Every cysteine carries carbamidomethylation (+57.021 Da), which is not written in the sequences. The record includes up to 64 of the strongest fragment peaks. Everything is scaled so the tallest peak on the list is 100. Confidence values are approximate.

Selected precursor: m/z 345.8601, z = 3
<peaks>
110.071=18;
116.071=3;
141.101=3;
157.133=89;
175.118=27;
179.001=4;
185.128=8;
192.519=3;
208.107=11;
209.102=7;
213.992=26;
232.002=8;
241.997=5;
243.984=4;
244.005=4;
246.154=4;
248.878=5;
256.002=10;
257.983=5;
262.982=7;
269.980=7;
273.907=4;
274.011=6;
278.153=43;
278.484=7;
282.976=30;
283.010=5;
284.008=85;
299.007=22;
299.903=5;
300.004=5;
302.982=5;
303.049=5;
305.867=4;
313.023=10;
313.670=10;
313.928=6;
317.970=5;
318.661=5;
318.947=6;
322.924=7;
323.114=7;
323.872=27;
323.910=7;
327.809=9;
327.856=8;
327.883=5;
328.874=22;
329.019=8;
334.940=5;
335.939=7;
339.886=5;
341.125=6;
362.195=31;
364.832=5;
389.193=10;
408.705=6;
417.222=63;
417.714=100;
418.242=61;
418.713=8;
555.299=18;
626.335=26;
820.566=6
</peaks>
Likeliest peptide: AIQPAHATAR (0.99)
Mods: none
Formula: C44H74N16O13
Theoretical neutral mass: 1034.5621 Da
Cleavages seen: 7 of 9
Annotation: {"y1": 175.118, "y2": 246.154, "y4": 418.242, "y5": 555.299, "y5^2+": 278.153, "y6": 626.335, "y6^2+": 313.670, "y7^2+": 362.195, "b2": 185.128, "y8-H2O^2+": 417.222, "y8-NH3^2+": 417.714, "a2": 157.133, "int(AH)": 209.102, "immonium H": 110.071}

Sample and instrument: The sample was obtained from Homo sapiens. Acquired with HCD fragmentation.